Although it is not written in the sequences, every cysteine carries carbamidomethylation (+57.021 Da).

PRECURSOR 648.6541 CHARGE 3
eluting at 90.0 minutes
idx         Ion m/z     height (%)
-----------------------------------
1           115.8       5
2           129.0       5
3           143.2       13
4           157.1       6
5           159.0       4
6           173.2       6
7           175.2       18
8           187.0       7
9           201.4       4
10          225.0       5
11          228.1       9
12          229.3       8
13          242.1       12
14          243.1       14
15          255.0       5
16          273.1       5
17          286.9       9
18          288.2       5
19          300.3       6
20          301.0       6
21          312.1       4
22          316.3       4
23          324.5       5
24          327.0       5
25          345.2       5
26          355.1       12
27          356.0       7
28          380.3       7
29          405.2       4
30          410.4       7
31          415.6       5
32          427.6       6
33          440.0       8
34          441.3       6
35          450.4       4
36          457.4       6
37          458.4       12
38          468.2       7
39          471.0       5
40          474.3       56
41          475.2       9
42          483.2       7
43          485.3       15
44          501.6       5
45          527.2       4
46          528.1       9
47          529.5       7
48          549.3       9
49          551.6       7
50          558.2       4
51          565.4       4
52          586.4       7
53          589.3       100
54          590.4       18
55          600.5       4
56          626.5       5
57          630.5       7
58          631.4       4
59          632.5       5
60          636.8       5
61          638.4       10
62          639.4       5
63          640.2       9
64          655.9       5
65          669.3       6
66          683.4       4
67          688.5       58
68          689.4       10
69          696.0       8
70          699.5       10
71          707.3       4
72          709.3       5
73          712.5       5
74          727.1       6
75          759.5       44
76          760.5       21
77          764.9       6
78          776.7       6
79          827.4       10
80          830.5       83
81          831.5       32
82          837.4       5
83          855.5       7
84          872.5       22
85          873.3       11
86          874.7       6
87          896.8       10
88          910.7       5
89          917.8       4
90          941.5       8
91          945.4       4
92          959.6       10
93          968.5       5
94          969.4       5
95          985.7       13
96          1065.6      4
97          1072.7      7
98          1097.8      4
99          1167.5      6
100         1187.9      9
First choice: GALNETNGDLEAAVDWLR (confidence 99%)
Formula: C83H130N24O30
Theoretical neutral mass: 1942.9385 Da
Mass error: +1.0 ppm
Share of listed intensity explained: 55%
Bond coverage: 14 of 17
Protein match: Elongation factor Ts (tsf, A9W4G4)
Residues: 25-42
Precursor neutral mass: 1942.940 Da
Residues the ladder does not order: G1-A2, N4-E5, N7-G8
Peak labels:
mz,ion
129.0,b(2)+
175.2,y(1)+
242.1,b(3)+
288.2,y(2)+
474.3,y(3)+
475.2,y(3)+ isotope
485.3,b(5)+
528.1,y(9)-H2O++
586.4,b(6)+
589.3,y(4)+
590.4,y(4)+ isotope
688.5,y(5)+
689.4,y(5)+ isotope
759.5,y(6)+
760.5,y(6)+ isotope
830.5,y(7)+
831.5,y(7)+ isotope
872.5,b(9)+
873.3,b(9)+ isotope
941.5,y(8)-H2O+
959.6,y(8)+
985.7,b(10)+
1072.7,y(9)+
1187.9,y(10)+

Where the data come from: Species sampled: Methylorubrum extorquens PA1. Sample conditions: strain: PA1; material: bacterial cells. Digestion protease: trypsin. Fragment spectra were generated by HCD and measured on Orbitrap Fusion. Fragment m/z values are accurate only to about 0.5.